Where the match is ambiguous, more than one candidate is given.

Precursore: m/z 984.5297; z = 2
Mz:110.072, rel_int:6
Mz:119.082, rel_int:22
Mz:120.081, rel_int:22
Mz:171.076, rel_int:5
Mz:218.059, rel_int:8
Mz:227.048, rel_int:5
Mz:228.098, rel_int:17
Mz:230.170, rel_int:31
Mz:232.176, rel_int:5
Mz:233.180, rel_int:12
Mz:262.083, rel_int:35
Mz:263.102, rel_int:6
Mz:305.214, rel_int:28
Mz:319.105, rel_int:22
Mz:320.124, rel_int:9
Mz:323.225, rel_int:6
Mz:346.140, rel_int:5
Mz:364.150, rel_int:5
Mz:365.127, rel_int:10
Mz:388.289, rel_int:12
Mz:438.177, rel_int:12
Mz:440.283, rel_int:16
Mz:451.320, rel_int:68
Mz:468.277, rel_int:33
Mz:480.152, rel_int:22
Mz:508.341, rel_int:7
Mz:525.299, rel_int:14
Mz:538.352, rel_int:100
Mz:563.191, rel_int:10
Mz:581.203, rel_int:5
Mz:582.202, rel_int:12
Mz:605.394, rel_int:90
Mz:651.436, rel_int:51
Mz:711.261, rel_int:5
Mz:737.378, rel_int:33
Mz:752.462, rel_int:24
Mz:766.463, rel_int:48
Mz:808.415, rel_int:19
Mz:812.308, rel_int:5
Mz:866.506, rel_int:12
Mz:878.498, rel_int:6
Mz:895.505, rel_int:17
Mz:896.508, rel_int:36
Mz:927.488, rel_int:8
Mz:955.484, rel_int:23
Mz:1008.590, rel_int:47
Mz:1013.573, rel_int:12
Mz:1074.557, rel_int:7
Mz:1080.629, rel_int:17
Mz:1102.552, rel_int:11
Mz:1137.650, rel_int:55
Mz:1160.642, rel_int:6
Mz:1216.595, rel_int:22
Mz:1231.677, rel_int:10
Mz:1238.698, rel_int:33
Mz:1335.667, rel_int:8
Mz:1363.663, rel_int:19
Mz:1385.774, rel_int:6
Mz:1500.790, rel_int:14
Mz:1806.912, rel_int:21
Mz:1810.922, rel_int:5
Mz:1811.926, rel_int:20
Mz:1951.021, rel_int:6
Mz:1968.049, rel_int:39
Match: (tmtpro)-YGPDAFFNFPGK(tmtpro)
Confidence in the match: 99%
Also possible: none found
Modifications: a TMTpro tag on the N-terminus and a TMTpro tag on K12; Formula: C83[13C]14H136N16[15N]4O23; Error: +0.5 ppm; Matched intensity: 42%; Taxon: Python bivittatus; Observed mass: 1967.045 Da; Residues the ladder does not order: P3-D4
Ions assigned:
y1: 451.320
y2: 508.341
y3: 605.394
y4: 752.462
y5: 866.506
y6: 1013.573
y7: 1160.642
y8: 1231.677
y11: 1500.790
b1: 468.277
b2: 525.299
b4: 737.378
b5: 808.415
b6: 955.484
b7: 1102.552
b8: 1216.595
b9: 1363.663
a1: 440.283
a6: 927.488
a7: 1074.557
a9: 1335.667
p: 1968.049
imm(F): 120.081
cleaved tag: 305.214

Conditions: Sample organism: Python bivittatus. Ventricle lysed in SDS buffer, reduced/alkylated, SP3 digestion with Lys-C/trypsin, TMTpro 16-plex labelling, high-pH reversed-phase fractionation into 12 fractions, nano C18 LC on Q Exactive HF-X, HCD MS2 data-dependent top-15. The protease used was trypsin. MS/MS acquired on Q Exactive HF-X. Fragment peaks have been charge-reduced to 1+ wherever their charge could be determined.